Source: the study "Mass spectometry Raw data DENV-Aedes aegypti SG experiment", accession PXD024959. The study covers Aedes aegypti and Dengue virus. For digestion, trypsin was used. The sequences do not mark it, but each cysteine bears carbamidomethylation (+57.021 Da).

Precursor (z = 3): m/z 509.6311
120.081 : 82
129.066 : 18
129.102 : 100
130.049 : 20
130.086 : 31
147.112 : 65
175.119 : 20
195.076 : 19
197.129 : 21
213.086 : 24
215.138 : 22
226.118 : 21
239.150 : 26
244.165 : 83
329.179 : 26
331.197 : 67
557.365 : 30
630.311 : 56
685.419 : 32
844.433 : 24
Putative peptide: NTLTEALVQILSPK
Conf.: near certain, 99%
Formula: C68H119N17O22
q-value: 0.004
Source protein: AAEL005856-PA (AaeL_AAEL005856, A0A1S4FBT9)
Residues: 373-386
Residues the ladder does not order: N1-L3, T4-A6, L7-V8
Assignments: y1-H2O 129.102; y1-NH3 130.086; y1 147.112; internal TL-H2O 197.129; internal TL 215.138; y2 244.165; b3 329.179; y3 331.197; y5 557.365; b6 630.311; y6 685.419